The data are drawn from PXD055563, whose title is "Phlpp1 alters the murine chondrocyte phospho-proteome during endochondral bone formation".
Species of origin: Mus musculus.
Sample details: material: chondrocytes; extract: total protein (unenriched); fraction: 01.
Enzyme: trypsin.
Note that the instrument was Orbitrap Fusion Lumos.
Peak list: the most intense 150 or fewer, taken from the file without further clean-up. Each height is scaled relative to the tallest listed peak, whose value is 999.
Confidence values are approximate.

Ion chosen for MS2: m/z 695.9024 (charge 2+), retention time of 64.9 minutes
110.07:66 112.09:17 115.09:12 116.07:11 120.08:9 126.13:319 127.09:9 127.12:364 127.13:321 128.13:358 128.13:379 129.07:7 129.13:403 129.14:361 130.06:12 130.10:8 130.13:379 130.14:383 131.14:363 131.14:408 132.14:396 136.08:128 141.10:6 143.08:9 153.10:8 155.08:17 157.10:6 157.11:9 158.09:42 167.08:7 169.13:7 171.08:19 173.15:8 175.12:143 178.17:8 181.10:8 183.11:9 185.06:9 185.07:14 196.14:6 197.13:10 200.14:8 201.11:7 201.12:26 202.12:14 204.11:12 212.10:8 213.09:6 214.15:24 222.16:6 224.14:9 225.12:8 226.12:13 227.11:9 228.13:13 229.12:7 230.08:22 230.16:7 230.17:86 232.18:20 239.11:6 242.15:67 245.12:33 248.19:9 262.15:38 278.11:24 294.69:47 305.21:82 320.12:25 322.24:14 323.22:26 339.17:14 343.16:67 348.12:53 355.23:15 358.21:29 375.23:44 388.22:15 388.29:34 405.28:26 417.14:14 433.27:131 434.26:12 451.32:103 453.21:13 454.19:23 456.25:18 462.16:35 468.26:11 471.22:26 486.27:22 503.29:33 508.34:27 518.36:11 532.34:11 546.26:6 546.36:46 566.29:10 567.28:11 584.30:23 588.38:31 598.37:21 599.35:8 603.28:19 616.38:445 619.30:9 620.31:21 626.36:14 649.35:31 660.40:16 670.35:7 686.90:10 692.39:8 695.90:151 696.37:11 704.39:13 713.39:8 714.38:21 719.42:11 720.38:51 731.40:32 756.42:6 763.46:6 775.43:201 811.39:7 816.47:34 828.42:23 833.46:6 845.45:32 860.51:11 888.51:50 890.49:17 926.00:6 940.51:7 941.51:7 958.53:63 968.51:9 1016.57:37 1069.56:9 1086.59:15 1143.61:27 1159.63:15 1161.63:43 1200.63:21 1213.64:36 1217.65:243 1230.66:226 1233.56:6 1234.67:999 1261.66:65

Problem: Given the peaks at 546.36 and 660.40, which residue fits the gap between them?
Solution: That is a gap of 114.04, so it matches asparagine (N) (residue mass 114.04).

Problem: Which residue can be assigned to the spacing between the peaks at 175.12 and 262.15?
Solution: Here the gap is 87.03, a match for serine (S) with its residue mass of 87.03.

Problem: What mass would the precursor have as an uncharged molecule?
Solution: 1389.790 Da, from (m/z − 1.00728) × 2.

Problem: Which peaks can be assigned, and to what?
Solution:
175.12: y1 +R
262.15: y2 +S
375.23: y3 +L
503.29: y4 +Q
616.38: y5 +I
731.40: y6 +D
845.45: y7 +N
958.53: y8 +I
433.27: b1 +[TMTpro]-Q
546.36: b2 +I
660.40: b3 +N
775.43: b4 +D
888.51: b5 +I
1016.57: b6 +Q
157.11: y1-H2O
158.09: y1-NH3
245.12: y2-NH3
358.21: y3-NH3
486.27: y4-NH3
598.37: y5-H2O
599.35: y5-NH3
713.39: y6-H2O
714.38: y6-NH3
828.42: y7-NH3
940.51: y8-H2O
941.51: y8-NH3
405.28: a1
518.36: a2
860.51: a5
686.90: prec-H2O 2+
695.90: prec 2+
343.16: internal IND
355.23: internal IQL
456.25: internal INDI
471.22: internal NDIQ
112.09: imm. R-NH3
305.21: intact tag
126.13: reporter ion
127.12: reporter ion
127.13: reporter ion
128.13: reporter ion
128.13: reporter ion
129.13: reporter ion
129.14: reporter ion
130.13: reporter ion
130.14: reporter ion
131.14: reporter ion
131.14: reporter ion
132.14: reporter ion

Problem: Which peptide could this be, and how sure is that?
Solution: [TMTpro]-QINDIQLSR [0.99]

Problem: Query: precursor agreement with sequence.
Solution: Theory gives m/z 695.9023; the error is then +0.1 ppm.

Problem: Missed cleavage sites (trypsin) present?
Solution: Count: 0.